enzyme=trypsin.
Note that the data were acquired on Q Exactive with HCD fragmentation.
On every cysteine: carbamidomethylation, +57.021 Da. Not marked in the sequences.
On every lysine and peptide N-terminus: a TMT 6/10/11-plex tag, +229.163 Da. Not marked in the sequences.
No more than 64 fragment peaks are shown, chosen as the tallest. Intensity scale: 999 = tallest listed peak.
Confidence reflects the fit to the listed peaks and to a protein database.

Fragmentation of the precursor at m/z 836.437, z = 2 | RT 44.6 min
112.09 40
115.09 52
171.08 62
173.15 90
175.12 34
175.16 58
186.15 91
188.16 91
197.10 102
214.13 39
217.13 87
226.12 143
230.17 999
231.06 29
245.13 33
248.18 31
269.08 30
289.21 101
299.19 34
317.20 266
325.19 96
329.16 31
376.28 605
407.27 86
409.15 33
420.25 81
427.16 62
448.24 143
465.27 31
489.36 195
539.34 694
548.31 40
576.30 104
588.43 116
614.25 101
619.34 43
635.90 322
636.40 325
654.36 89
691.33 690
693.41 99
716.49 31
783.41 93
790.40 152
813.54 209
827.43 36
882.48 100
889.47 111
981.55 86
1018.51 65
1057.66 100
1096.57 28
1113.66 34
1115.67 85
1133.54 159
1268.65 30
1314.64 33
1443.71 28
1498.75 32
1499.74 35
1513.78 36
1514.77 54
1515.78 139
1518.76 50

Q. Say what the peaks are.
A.
376.28: y1 +K
539.34: y2 +Y
654.36: y3 +D
783.41: y4 +E
882.48: y5 +V
981.55: y6 +V
1096.57: y7 +D
317.20: b1 +S
448.24: b2 +M
576.30: b3 +Q
691.33: b4 +D
790.40: b5 +V
889.47: b6 +V
1018.51: b7 +E
1133.54: b8 +D
289.21: a1
420.25: a2
548.31: a3
827.43: prec-H2O^2
230.17: whole tag

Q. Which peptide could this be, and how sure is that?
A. {"SMQDVVEDYK": "99%"}

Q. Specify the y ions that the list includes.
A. y1, y2, y3, y4, y5, y6 and y7.